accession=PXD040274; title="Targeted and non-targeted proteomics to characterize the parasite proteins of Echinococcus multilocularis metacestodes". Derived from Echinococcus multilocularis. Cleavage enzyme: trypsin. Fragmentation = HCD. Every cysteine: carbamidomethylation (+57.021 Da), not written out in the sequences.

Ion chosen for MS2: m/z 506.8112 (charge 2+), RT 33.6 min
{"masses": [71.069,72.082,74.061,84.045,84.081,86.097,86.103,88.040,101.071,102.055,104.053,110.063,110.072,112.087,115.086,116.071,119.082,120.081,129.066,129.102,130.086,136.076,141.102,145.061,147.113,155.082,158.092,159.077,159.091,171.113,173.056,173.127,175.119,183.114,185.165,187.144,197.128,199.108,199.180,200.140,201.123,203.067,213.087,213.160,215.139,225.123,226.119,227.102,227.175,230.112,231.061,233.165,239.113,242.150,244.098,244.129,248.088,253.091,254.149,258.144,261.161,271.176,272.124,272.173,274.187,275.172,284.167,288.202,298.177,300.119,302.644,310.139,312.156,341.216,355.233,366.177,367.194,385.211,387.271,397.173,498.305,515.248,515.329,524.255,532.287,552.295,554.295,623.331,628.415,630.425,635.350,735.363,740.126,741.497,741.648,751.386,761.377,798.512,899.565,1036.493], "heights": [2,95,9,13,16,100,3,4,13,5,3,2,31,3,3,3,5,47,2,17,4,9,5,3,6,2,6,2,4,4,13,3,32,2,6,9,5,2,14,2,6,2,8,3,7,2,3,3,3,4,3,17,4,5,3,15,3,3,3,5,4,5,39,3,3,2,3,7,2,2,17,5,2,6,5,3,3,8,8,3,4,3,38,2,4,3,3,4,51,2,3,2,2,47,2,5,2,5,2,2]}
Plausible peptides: {"DGVLIQVIR": "confident, 99%"}
Modified residues: none; Cleavages seen: 7 of 8; Observed mass: 1011.608 Da; Order taken from the database: D1-G2
Explained peaks:
immonium V: 72.082
immonium Q-NH3: 84.045
immonium L/I: 86.097
a1: 88.040
immonium Q: 101.071
immonium R-NH3: 112.087
a2: 145.061
y1-NH3: 158.092
b2: 173.056
y1: 175.119
internal VL-CO: 185.165
internal LI-CO: 199.180
internal VL: 213.160
internal LI: 227.175
internal IQ: 242.150
a3: 244.129
y2-NH3: 271.176
b3: 272.124
y2: 288.202
internal IQV: 341.216
internal LIQ: 355.233
b4-H2O: 367.194
b4: 385.211
y3: 387.271
y4: 515.329
y5: 628.415
y6: 741.497